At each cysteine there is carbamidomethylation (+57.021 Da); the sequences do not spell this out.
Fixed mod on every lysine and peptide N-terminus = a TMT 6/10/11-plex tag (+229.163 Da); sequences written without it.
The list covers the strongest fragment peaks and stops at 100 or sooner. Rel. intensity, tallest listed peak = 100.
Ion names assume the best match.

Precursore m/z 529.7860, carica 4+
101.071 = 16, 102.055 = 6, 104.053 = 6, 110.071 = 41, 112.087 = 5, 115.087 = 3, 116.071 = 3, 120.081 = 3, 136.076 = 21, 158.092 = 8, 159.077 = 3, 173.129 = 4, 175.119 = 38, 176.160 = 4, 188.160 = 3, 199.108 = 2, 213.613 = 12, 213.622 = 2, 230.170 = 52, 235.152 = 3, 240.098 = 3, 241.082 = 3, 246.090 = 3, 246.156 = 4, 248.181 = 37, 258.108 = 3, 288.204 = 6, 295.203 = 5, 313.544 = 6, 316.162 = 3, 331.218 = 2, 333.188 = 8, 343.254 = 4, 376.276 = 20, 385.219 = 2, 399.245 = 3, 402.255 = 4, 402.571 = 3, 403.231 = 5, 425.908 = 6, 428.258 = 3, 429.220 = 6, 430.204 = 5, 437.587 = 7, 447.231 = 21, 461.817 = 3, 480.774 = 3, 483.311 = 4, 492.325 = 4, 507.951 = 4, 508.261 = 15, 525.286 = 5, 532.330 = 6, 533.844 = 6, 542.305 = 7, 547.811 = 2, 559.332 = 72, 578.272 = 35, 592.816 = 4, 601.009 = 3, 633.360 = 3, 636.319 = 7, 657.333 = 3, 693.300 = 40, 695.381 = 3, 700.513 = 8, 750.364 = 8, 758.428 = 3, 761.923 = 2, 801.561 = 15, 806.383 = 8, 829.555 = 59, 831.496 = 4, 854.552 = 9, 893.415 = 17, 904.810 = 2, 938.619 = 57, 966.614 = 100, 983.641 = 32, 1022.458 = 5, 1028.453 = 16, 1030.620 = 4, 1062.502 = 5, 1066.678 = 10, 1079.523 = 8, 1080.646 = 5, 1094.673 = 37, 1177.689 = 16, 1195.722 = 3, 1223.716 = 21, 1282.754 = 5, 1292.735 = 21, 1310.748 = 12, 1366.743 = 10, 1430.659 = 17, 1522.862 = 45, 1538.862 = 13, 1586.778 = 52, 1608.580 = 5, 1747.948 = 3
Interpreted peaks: b(4) = 966.61 | b(3) = 829.56 | a(4) = 938.62 | tag ion = 230.17 | imm H = 110.07 | y(6) = 693.30 | y(1) = 175.12 | b(5) = 1094.67 | y(5) = 578.27 | b(6) = 1223.72 | y(4) = 447.23 | b(7)-H2O = 1292.74 | y(8) = 893.42 | imm Q = 101.07 | a(3) = 801.56 | b(9) = 1538.86 | b(7) = 1310.75 | a(5) = 1066.68 | y(7) = 806.38 | b(2) = 700.51 | y(1)-NH3 = 158.09 | y(3) = 333.19 | b(7)³⁺ = 437.59 | imm E = 102.06 | imm M = 104.05 | y(4)-H2O = 429.22 | imm R-NH3 = 112.09 | y(9) = 1022.46 | a(7) = 1282.75 | y(4)-NH3 = 430.20 | prec-H2O⁴⁺ = 525.29 | y(2) = 246.16 | b(1) = 343.25 | internal QE-H2O = 240.10 | internal QE = 258.11 | a(6) = 1195.72 | internal MN = 246.09 | y(3)-NH3 = 316.16 | internal SA = 159.08
Likeliest peptide: IKEHQESLDMNSAR (0.99)
PTMs: only the fixed ones
Elemental formula: C83[13C]8H152N24[15N]2O29S
Theoretical neutral mass: 2115.1148 Da
Precursor error: +0.0 ppm
Matched intensity: 56%
Backbone bonds with an ion: 13 of 13
Source protein: Cytochrome P450 2C18 (CYP2C18, P33260)
Position in protein: 248-261
Precursor neutral mass: 2115.115 Da
Order not fixed by the main ion series: none

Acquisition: In terms of species, the sample is from Homo sapiens. Recorded for this sample: material: esophageal biopsy; multiplexed: Barrett's esophagus, paired adjacent normal and non-Barrett's control biopsies. Digested with trypsin. Acquisition was done on Q Exactive HF-X. Processing: isotope clusters collapsed and converted to charge 1; other peaks left as measured.